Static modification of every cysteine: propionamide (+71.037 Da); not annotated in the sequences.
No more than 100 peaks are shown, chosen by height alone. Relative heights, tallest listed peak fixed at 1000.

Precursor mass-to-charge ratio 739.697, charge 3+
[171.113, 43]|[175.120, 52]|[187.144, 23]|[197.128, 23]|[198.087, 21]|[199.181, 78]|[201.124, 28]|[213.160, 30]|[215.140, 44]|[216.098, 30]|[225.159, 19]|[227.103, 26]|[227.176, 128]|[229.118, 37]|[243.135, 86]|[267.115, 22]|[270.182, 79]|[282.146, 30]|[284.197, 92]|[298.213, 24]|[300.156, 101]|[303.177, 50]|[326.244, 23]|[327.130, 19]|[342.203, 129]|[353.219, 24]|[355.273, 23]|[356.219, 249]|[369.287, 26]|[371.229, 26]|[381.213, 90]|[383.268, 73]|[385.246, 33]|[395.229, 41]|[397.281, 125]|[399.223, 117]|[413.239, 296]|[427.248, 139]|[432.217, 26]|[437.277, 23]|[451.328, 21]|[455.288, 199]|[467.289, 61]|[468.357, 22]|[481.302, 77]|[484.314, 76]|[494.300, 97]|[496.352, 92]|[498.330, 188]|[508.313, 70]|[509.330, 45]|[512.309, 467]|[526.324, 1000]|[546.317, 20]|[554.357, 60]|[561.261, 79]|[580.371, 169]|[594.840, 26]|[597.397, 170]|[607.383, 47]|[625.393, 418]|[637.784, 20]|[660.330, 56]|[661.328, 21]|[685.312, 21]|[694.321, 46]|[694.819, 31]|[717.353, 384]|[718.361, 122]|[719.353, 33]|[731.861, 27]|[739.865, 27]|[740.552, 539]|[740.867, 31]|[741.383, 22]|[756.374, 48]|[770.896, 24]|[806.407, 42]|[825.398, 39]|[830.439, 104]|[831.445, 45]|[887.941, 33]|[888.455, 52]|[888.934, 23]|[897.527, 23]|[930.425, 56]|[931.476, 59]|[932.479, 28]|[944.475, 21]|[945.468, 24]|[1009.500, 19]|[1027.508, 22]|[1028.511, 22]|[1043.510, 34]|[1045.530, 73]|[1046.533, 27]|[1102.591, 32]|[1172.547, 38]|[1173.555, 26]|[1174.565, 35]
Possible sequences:
#1 IPETSLDCLENTLGVEEQR - 98%
Share of listed intensity explained: 17%; Backbone bonds with an ion: 12 of 18; From protein: Dynamin-binding protein (DNMBP, Q6XZF7); Residues: 320-338; Species: Homo sapiens
Ions assigned: y1 = 175.120, y2 = 303.177, y3 = 432.217, y4 = 561.261, y5 = 660.330, y6 = 717.353, y7 = 830.439, y8 = 931.476, y9 = 1045.530, y10 = 1174.565, b7 = 756.374, b8 = 930.425, b9 = 1043.510, b10 = 1172.547, y9-H2O = 1027.508, y9-NH3 = 1028.511, y5 isotope = 661.328, y6 isotope = 718.361, y7 isotope = 831.445, y8 isotope = 932.479, y9 isotope = 1046.533, b10 isotope = 1173.555

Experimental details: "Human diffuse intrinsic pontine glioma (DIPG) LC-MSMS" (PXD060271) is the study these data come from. Derived from Homo sapiens. Proteolytic enzyme: trypsin. How were the spectra acquired? On Q Exactive HF, using HCD.